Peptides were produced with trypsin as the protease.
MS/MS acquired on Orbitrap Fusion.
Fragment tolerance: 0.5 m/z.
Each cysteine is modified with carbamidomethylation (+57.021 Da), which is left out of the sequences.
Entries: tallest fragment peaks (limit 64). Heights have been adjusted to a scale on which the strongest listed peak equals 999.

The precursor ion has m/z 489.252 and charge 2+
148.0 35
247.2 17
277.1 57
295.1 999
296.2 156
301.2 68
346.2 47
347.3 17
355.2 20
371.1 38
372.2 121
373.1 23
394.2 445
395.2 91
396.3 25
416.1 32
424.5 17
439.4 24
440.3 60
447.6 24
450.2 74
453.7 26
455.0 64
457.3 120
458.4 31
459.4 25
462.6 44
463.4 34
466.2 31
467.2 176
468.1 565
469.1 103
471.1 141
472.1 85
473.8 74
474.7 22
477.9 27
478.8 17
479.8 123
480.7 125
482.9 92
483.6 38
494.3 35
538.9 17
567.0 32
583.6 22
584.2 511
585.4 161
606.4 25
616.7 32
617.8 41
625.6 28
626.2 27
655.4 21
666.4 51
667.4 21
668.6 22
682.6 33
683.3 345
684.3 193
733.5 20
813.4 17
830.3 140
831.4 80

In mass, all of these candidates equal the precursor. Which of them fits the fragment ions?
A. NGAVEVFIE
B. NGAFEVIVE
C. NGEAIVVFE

Answer: C (NGEAIVVFE). b and y ions with a match: 3 for A, 4 for B and 9 for C.

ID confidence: firm, 99%
Labelled peaks: 148.0: y1+; 277.1: y2-H2O+; 295.1: y2+; 301.2: b3+; 355.2: b4-NH3+; 372.2: b4+; 373.1: b4+ isotope; 394.2: y3+; 395.2: y3+ isotope; 457.3: a5+; 467.2: b5-H2O+; 468.1: b5-NH3+; 469.1: b5-NH3+ isotope; 584.2: b6+; 585.4: b6+ isotope; 666.4: b7-NH3+; 667.4: b7-NH3+ isotope; 683.3: b7+; 684.3: b7+ isotope; 813.4: b8-NH3+; 830.3: b8+; 831.4: b8+ isotope